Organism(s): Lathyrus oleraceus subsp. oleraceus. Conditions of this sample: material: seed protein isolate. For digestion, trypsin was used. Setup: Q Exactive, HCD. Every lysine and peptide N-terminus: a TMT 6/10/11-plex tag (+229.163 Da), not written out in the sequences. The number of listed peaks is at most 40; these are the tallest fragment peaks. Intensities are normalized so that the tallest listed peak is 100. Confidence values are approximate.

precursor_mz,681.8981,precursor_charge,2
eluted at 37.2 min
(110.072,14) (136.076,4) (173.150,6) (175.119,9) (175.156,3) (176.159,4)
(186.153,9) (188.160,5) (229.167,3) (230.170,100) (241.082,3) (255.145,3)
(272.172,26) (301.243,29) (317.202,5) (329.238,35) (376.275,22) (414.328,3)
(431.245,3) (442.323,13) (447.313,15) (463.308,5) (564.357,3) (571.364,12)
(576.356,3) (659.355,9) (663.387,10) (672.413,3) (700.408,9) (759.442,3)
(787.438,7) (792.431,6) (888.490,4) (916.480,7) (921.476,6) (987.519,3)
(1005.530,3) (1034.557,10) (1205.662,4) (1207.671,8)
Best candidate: VIEESEAK
Assignment confidence: very high
Elemental formula: C54[13C]8H105N11[15N]2O20
Share of listed intensity explained: 70%
Species: Pisum sativum
Precursor neutral mass: 1361.782 Da
Order not shown by the fragments: none
Annotation: y1 = 376.275 | y2 = 447.313 | y3 = 576.356 | y4 = 663.387 | y5 = 792.431 | y6 = 921.476 | y7 = 1034.557 | b1 = 329.238 | b2 = 442.323 | b3 = 571.364 | b4 = 700.408 | b5 = 787.438 | b6 = 916.480 | b7 = 987.519 | a1 = 301.243 | a2 = 414.328 | a4 = 672.413 | a5 = 759.442 | a6 = 888.490 | whole tag = 230.170